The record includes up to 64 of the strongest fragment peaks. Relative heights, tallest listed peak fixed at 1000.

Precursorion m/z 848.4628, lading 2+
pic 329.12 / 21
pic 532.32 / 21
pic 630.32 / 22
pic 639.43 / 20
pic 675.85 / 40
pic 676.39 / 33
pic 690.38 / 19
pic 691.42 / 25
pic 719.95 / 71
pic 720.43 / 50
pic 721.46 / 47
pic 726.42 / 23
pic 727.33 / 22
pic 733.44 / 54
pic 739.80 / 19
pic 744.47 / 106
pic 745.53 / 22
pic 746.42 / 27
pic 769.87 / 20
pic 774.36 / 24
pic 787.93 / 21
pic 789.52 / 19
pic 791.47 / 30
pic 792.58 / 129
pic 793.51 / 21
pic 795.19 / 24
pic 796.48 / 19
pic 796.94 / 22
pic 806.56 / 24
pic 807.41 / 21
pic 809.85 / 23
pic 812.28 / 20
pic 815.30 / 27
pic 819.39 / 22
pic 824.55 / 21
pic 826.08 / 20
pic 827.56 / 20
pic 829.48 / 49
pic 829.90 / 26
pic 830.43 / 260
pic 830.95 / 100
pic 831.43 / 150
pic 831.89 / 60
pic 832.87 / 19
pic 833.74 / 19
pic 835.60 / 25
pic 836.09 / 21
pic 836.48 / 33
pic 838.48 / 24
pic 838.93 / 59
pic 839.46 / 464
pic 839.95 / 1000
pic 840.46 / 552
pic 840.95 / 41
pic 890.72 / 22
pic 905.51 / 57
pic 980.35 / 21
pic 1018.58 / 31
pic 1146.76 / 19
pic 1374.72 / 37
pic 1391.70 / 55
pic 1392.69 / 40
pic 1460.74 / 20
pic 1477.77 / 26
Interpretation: QEYEQLIAK[+304.2054]NR
Probability: 70%
Could also be: -
Ion assignments:
b4-H2O: 532.32
y9(2+): 719.95
b6: 791.47
y4: 792.58
y4 isotope: 793.51
parent-H2O(2+): 839.95
y5: 905.51
y6: 1018.58
y7: 1146.76

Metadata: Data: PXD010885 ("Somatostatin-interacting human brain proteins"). Taxon: Homo sapiens. Sample conditions: material: brain frontal lobe extract; clinical group: non-dementia postmortem; extract: streptavidin affinity capture eluate with biotinylated somatostatin peptide baits; mixed baits: SST28, SST14, SST14Δ7–10 control. Peptides were produced with trypsin as the protease. Measured on Orbitrap Fusion ETD (CID). MS2 resolution: low (0.5 m/z tolerance).